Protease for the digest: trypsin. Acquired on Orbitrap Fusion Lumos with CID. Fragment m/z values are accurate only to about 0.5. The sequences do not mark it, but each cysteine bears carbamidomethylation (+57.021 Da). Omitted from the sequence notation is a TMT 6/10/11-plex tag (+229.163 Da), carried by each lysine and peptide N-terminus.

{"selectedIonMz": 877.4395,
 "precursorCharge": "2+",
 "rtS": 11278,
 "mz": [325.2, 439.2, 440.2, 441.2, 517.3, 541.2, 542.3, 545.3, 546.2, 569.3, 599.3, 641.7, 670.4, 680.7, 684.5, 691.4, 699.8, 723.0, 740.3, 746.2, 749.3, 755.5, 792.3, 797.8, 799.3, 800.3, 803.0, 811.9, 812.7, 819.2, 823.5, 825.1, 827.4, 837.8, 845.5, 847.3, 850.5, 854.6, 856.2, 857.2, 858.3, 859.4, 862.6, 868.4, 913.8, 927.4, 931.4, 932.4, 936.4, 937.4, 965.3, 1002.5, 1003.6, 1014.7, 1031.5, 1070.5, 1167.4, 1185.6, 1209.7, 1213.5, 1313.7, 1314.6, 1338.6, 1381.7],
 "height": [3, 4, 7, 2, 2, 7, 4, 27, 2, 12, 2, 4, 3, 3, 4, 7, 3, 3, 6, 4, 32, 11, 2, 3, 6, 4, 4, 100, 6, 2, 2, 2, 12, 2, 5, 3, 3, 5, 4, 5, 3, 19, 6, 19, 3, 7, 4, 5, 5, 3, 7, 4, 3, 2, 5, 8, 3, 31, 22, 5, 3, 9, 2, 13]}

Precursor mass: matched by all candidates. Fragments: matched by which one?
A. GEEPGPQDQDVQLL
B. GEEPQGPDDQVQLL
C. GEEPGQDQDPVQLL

C
Matched b and y ions: 6 for A, 6 for B and 12 for C.

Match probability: 0.99
Marked peaks: b9 1185.6; b3 545.3; y11 1209.7; precursor-H2O^2 868.4; b11 1381.7; b6 827.4; y5 569.3; b8 1070.5; y6 684.5; a3 517.3; b3 13C 546.2; y12 1338.6